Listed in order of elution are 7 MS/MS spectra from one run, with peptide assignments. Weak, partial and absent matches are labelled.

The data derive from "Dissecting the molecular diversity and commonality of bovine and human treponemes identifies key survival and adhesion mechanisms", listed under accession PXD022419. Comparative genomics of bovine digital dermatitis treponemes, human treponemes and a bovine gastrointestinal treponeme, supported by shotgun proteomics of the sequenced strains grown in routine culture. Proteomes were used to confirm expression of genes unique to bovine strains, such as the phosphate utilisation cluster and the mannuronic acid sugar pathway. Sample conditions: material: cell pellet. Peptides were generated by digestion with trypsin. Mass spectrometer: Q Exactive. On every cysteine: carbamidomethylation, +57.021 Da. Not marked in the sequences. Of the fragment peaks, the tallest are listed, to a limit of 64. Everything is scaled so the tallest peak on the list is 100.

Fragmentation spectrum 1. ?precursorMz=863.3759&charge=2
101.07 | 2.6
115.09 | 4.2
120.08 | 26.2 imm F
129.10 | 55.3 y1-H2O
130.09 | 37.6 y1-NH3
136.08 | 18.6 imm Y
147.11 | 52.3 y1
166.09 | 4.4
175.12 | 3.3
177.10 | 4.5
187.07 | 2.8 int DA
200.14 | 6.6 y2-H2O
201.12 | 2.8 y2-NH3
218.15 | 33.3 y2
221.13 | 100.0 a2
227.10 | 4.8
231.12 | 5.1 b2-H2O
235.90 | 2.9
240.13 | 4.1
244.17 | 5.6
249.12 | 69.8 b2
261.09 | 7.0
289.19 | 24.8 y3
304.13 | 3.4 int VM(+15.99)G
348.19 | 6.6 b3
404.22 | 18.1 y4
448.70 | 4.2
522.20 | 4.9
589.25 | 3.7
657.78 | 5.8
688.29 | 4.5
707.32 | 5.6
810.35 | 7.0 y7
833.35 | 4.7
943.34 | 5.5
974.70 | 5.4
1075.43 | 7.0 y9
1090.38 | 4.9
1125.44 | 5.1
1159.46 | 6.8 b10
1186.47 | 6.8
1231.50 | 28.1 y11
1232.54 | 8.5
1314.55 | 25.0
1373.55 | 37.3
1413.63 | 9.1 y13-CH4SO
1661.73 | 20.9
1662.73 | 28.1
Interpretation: TFVM(+15.99)GVNENEYDAAK with a sodium ion in place of a proton (+21.982 Da); the site is not settled
How sure: 0.90
Next best: none in contention
Precursor neutral mass: 1724.737 Da

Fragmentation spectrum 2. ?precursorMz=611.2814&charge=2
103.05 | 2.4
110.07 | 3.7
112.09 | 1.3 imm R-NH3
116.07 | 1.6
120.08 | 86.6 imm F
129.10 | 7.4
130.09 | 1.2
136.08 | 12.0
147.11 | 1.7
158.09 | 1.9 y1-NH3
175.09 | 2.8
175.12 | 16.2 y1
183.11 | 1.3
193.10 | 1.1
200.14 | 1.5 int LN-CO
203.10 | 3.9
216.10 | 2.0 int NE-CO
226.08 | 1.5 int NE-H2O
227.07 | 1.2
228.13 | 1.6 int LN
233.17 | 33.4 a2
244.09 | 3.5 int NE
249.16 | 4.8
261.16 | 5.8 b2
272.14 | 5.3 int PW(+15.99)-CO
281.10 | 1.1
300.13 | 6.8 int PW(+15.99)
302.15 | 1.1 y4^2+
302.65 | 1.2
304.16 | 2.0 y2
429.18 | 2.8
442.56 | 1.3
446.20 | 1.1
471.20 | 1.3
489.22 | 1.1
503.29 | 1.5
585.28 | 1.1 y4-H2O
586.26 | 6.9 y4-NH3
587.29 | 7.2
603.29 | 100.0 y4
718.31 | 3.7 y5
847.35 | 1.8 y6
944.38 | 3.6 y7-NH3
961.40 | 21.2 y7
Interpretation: FLNEDPW(+15.99)ER
How sure: 0.70
Next best: none in contention
Precursor neutral mass: 1220.548 Da

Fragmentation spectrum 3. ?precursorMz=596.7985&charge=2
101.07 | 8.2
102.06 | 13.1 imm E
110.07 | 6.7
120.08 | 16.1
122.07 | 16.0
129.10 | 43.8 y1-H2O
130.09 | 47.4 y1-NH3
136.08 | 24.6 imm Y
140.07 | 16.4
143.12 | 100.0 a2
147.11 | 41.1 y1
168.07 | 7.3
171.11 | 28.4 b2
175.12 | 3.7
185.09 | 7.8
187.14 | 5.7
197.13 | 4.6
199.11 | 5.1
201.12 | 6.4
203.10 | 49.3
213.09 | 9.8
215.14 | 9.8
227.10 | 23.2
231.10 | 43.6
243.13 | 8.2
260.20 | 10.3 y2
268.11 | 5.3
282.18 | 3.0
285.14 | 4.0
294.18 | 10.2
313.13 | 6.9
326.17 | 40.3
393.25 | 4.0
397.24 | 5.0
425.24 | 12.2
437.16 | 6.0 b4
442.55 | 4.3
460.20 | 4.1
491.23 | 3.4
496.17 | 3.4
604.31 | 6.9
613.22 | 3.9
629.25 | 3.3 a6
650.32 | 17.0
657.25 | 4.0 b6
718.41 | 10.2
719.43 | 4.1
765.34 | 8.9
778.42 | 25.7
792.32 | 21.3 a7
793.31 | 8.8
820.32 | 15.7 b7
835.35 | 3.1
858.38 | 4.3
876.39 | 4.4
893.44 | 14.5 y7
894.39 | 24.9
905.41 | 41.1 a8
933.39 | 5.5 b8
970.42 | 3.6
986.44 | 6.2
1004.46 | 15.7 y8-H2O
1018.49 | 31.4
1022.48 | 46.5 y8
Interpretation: AVEDGYYLLK and a sodium ion in place of a proton (+21.982 Da), position not fixed by the fragments
How sure: 0.90
Next best: none in contention
From protein: Electron transfer flavoprotein subunit beta (etfB, A0A0B7GYW9) | Precursor neutral mass: 1191.582 Da

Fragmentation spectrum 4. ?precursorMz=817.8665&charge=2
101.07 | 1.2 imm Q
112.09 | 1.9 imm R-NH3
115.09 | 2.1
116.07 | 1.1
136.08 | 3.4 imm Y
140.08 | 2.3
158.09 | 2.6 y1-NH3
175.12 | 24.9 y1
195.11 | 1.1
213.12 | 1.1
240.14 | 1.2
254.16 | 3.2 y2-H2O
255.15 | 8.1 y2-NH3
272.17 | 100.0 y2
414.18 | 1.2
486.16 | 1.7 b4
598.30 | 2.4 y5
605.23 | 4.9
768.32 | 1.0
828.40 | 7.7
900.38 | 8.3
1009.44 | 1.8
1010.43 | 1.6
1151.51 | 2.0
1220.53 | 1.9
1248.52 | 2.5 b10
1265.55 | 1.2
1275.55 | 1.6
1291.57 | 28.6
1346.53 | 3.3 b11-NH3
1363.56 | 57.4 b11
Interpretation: YGQDYFQIPNDPR and a sodium ion in place of a proton (+21.982 Da), position not fixed by the fragments
How sure: 0.40
Next best: none in contention
Precursor neutral mass: 1633.718 Da

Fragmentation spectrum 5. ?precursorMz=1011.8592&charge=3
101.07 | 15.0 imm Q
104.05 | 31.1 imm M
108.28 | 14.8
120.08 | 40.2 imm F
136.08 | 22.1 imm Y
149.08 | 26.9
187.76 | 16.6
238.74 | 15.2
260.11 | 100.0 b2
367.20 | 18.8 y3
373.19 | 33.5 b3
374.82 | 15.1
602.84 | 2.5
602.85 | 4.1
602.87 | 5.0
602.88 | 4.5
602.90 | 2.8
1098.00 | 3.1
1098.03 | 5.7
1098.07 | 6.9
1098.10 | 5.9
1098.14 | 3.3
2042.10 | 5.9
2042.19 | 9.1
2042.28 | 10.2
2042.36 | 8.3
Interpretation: MQLINGNQMGELFTDYILLTLKEYGK with an M+1 precursor
How sure: 0.55
Next best: none in contention
Precursor neutral mass: 3032.556 Da (M+1 peak)

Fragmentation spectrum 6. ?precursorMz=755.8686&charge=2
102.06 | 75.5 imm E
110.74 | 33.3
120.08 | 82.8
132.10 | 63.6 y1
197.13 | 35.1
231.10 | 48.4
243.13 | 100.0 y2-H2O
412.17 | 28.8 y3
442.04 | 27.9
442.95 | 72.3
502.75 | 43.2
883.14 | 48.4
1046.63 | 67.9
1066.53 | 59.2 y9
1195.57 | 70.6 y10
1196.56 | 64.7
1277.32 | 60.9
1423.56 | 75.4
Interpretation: SDLENLLNSIEEL, carrying a sodium ion in place of a proton (+21.982 Da) at an undetermined site
How sure: 0.40
Next best: none in contention
Precursor neutral mass: 1509.723 Da

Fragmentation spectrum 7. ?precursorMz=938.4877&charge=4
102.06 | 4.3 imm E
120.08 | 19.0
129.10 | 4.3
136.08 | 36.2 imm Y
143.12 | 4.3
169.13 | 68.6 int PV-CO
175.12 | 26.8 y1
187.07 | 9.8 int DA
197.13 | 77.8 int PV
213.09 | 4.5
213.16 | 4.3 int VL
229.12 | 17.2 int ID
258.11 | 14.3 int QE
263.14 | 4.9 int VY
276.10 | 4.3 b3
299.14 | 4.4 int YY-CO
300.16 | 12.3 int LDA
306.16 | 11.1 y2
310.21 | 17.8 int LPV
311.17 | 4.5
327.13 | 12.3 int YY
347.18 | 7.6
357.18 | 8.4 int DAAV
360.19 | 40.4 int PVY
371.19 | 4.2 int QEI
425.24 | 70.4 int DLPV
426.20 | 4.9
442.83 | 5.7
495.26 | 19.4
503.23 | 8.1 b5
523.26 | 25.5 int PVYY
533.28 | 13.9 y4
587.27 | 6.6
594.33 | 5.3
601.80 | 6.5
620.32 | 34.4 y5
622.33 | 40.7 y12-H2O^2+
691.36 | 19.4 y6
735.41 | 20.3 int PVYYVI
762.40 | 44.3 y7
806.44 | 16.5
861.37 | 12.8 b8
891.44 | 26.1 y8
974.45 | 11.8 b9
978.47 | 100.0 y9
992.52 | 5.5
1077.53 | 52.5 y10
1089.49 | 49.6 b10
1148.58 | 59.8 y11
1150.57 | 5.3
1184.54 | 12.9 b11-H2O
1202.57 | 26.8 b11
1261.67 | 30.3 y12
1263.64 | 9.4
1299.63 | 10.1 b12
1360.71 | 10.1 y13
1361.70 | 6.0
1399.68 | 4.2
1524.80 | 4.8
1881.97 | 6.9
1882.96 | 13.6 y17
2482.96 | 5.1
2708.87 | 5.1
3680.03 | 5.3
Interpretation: MSGVQTQEIDLPVLDAAVPVYYVIAVSEAASNLMR with an M+1 precursor
How sure: 0.99
Next best: none in contention
Intensity explained: 87% | From protein: Glutamyl-tRNA(Gln) amidotransferase subunit A (gatA, A0A0B7GXQ5) | Precursor neutral mass: 3749.922 Da (M+1 peak) | Residues the ladder does not order: M1-G3, V4-Q5, T6-E8, V13-V18, P19-Y22, N32-L33